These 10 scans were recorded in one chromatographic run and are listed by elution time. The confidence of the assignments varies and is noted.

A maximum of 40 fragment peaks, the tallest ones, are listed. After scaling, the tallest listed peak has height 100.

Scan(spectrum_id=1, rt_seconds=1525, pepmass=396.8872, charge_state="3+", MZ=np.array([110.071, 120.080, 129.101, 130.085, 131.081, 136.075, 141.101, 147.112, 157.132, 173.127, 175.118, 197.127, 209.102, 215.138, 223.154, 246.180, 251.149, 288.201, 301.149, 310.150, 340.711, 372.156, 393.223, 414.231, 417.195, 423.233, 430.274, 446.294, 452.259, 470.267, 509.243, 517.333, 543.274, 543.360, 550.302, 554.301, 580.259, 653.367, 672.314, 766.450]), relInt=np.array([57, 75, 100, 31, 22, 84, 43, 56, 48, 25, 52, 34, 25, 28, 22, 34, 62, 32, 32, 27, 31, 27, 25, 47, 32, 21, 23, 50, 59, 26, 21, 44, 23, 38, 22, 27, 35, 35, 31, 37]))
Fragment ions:
- 129.101: y1-18
- 147.112: y1
- 446.294: y4
- 414.231: b3
- 517.333: y5
- 246.180: y2
- 301.149: b2
- 672.314: b5
- 130.085: y1-17
- 215.138: y4-17^2
- 543.274: b4
Top hit: [+57.0215]-KDIEEASLVK (prob. 0.50); or K[+57.0215]DIEEASLVK (prob. 0.10); or KD[+57.0215]IEEASLVK (prob. 0.10)

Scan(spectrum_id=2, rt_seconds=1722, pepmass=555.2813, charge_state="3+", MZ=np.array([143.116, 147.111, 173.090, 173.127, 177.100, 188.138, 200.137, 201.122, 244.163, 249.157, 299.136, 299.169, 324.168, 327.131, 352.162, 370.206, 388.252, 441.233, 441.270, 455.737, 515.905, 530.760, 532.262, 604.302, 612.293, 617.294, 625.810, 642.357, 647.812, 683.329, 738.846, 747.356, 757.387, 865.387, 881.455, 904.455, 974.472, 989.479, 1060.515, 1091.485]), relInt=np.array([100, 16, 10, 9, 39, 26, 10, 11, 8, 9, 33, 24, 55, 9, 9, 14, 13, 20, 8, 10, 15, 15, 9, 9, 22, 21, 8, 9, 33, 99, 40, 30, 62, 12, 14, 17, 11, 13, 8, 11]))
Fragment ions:
- 143.116: a1
- 683.329: y13^2
- 738.846: y14-17^2
- 647.812: y12^2
- 747.356: y14^2
- 299.169: b2
- 612.293: y11^2
- 147.111: y1
- 530.760: y10^2
- 370.206: b3
- 388.252: y3
- 989.479: y9
- 200.137: int(KA)
- 604.302: b5
- 1060.515: y10
Top hit: [+57.0215]-LQAAYAGDKADDIQK (prob. 0.85)

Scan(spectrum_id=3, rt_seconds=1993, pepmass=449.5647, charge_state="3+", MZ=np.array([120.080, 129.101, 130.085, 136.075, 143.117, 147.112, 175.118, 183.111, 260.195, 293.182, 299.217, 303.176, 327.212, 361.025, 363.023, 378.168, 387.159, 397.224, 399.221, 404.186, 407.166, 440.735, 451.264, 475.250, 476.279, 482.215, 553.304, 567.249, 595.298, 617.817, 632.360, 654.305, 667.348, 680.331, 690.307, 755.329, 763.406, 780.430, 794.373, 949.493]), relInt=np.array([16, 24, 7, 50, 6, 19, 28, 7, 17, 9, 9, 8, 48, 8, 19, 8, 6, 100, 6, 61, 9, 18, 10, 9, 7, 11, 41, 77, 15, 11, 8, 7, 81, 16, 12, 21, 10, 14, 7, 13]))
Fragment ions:
- 667.348: b5
- 567.249: y4
- 404.186: y3
- 136.075: imm. Y
- 327.212: b2
- 553.304: b4
- 175.118: y1
- 680.331: y5
- 780.430: b6
- 763.406: b6-17
- 299.217: a2
- 794.373: y6
- 387.159: y3-17
Top hit: [+57.0215]-RLPENLYNDR (prob. 0.65)

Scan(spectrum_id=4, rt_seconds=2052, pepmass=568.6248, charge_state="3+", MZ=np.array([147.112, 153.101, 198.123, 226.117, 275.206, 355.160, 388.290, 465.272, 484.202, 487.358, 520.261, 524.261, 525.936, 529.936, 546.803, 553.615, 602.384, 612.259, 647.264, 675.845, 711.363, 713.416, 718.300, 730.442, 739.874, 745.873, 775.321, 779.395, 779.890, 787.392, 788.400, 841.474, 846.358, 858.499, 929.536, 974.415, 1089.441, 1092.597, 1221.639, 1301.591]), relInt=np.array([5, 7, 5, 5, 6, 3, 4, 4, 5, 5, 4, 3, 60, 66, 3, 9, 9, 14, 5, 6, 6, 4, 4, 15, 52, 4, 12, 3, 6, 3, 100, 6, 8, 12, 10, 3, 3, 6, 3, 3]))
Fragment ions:
- 788.400: y14^2
- 525.936: y14^3
- 739.874: y13^2
- 730.442: y6
- 612.259: b6
- 858.499: y7
- 775.321: b7
- 929.536: y8
- 602.384: y5
- 846.358: b8
- 1092.597: y9
- 675.845: y11^2
- 711.363: y12^2
- 779.890: y14-17^2
- 841.474: y7-17
- 275.206: y2
- 647.264: int(PGAEEY)
- 198.123: a2
- 484.202: int(PGAEE)
- 487.358: y4
- 147.112: y1
- 226.117: b2
- 388.290: y3
- 465.272: y8^2
- 713.416: y6-17
- 779.395: y14-18^2
- 1221.639: y10
- 546.803: y9^2
- 355.160: int(PGAE)
- 974.415: b9
Top hit: [+57.0215]-APGAEEYAQQDVLKK (prob. 0.85)

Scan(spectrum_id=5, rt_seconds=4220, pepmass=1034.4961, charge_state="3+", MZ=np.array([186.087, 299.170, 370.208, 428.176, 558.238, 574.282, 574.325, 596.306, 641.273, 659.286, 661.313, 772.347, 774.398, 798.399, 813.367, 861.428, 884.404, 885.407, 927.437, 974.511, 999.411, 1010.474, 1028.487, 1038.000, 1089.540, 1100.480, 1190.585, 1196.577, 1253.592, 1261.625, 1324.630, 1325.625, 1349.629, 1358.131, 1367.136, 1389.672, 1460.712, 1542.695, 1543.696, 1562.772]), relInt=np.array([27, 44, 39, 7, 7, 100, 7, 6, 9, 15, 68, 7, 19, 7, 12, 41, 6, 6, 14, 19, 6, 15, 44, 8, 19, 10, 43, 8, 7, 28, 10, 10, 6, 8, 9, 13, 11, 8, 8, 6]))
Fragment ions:
- 574.282: y6
- 661.313: y7
- 299.170: b3
- 1028.487: b10
- 1190.585: y12
- 861.428: y9
- 370.208: b4
- 1261.625: y13
- 186.087: b2
- 774.398: y8
- 974.511: y10
- 1089.540: y11
- 1010.474: b10-18
- 659.286: int(PETTET)
- 927.437: b9
- 1389.672: y14
- 1460.712: y15
- 1325.625: b14 M+1
- 1324.630: b14
- 1358.131: y28-17^2
- 1196.577: b12
- 1253.592: b13
- 558.238: int(PETTE)
- 428.176: int(PGGES)
- 798.399: b8
- 596.306: b6
Top hit: [+57.0215]-AGLAPETTETPAGASETAQATDLSLSPGGESK (prob. 0.75)

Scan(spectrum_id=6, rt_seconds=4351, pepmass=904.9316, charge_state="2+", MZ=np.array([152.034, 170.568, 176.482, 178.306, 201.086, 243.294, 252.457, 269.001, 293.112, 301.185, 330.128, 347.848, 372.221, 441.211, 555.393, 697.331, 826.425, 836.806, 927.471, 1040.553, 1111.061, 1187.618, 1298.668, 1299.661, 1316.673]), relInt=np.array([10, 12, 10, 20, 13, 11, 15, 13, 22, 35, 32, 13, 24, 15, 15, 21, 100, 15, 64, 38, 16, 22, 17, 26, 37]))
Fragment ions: no ion series assigned
Top hit: none found

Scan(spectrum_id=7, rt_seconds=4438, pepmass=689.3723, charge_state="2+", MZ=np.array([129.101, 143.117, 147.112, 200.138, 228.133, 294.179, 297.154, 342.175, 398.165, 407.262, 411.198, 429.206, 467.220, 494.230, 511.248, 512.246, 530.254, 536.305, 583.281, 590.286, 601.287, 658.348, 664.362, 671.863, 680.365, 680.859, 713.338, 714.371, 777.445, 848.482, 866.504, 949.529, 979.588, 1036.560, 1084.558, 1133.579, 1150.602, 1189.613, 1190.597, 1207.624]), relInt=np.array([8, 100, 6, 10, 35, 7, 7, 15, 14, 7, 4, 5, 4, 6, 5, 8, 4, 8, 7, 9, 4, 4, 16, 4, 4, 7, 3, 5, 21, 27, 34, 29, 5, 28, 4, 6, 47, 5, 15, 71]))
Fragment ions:
- 1150.602: y9
- 228.133: b2
- 200.138: a2
- 536.305: y4
- 129.101: y1-18
- 294.179: y2
- 407.262: y3
- 680.859: parent-17^2
- 1133.579: y9-17
- 147.112: y1
- 680.365: parent-18^2
- 1084.558: b9
Top hit: [+57.0215]-GLELERSELFK (prob. 0.60)

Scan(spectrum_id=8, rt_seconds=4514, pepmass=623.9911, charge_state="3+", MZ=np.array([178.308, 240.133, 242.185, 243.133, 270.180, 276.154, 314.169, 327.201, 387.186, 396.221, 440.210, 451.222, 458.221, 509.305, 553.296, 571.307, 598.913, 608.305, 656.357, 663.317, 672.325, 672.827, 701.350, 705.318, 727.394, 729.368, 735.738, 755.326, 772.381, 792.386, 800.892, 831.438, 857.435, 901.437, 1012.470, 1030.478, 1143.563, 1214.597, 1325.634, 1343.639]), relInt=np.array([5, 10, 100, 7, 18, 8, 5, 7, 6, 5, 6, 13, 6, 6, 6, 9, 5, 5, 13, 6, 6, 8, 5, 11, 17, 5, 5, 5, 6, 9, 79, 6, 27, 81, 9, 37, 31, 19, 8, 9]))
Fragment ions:
- 242.185: a2
- 901.437: y7
- 800.892: y14^2
- 1030.478: y8
- 1143.563: y9
- 857.435: y15^2
- 1214.597: y10
- 270.180: b2
- 727.394: b7
- 656.357: b6
- 451.222: y7^2
- 705.318: y5
- 792.386: y14-17^2
- 1012.470: y8-18
- 1343.639: y11
- 1325.634: y11-18
- 276.154: y2
- 672.827: y11^2 M+1
- 243.133: int(LE)
- 327.201: b3
- 509.305: b5-18
- 387.186: y3-18
- 663.317: y11-18^2
- 772.381: y13^2
- 672.325: y11^2
- 314.169: int(LEA)
- 396.221: b4-18
Top hit: [+57.0215]-VLGSLEALEPVHYEEK (prob. 0.85)

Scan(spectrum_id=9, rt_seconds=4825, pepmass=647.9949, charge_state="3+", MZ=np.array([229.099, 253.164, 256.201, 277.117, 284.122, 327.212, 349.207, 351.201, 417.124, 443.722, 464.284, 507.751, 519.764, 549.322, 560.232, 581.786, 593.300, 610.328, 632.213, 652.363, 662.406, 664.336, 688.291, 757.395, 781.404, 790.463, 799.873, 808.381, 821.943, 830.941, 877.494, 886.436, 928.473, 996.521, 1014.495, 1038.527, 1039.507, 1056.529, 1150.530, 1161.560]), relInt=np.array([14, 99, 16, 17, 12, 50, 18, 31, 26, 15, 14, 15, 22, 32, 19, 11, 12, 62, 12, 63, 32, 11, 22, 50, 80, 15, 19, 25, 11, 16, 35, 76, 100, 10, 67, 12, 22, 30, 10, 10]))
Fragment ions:
- 928.473: y8
- 781.404: y7
- 886.436: b7
- 1014.495: b8
- 652.363: y6
- 610.328: b5
- 757.395: b6
- 327.212: b2
- 351.201: y3
- 1056.529: y9
- 808.381: y14^2
- 1039.507: y9-17
- 519.764: y9-18^2
- 688.291: int(PGEFEQ)
- 799.873: y14-17^2
- 560.232: int(PGEFE)
- 277.117: int(EF)
- 507.751: b8^2
- 443.722: b7^2
- 464.284: y4
- 1038.527: y9-18
- 284.122: int(PGE)
- 1161.560: b9
Top hit: [+57.0215]-IRPGEFEQFESTIGFK (prob. 0.70)

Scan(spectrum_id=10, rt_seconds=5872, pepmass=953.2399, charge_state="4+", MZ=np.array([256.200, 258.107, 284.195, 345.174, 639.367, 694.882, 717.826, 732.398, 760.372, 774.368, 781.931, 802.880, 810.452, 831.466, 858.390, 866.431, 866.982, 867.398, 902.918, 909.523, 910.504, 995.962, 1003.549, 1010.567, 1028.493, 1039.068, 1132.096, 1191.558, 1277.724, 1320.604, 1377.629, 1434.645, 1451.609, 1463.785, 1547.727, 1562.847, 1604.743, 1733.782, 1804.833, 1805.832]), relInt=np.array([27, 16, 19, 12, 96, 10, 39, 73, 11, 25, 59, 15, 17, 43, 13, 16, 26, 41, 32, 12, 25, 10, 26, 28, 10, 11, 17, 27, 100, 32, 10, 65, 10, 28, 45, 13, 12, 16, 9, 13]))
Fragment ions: no ion series assigned
Top hit: not identified

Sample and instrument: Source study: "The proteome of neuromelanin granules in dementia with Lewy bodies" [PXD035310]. This one is from Homo sapiens. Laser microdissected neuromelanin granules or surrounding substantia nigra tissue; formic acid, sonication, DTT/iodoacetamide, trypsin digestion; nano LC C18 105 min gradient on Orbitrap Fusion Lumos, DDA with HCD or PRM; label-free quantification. The enzyme used for digestion was trypsin. For these measurements the instrument was Orbitrap Fusion Lumos and fragmentation was done by HCD.